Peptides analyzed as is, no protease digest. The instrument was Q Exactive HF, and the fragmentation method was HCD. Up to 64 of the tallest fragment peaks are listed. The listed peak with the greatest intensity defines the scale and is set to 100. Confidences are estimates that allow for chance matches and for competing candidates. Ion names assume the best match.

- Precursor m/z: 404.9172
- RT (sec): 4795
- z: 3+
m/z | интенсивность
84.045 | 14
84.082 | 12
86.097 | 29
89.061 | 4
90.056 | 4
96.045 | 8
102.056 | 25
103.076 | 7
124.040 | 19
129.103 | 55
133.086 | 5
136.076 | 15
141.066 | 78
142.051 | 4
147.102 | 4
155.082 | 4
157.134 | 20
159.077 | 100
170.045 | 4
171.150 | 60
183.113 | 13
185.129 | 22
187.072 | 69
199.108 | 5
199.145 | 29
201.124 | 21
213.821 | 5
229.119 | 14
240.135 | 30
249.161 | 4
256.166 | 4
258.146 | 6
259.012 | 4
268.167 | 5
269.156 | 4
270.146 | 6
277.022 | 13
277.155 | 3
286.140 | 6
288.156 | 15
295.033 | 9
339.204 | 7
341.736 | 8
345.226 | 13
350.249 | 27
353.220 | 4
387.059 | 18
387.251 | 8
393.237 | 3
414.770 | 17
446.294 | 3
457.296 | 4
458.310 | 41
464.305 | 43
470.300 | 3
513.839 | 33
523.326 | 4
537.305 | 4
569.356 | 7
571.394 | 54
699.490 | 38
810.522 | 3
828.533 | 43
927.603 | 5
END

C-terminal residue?
The residue is leucine or isoleucine (L/I).

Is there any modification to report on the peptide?
None to report.

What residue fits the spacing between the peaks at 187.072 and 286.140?
The spacing comes out at 99.068. That corresponds to valine (V), residue mass 99.068.

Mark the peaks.
a2 159.08, b2 187.07, internal VV-CO 171.15, y5 571.39, y8^2 464.31, y7 828.53, y4 458.31, y6 699.49, y9^2 513.84, immonium L/I 86.10, internal VV 199.15, y6^2 350.25, immonium E 102.06, internal EV-CO 201.12, y7^2 414.77, internal EV 229.12, immonium E-H2O 84.05, y3 345.23, immonium K-NH3 84.08, y6-NH3^2 341.74, y10-H2O^2 569.36, a3 258.15, b3 286.14, y8 927.60, y7-H2O 810.52, internal VEKL 470.30

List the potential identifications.
- GEVVEKLIRGL 99%
Probable second peptide in the scan: ALAPGLPTA, charge 2, m/z 405.74; its peaks: y1 90.06, b2 185.13, b3 256.17, y3 288.16, b4 353.22, b6 523.33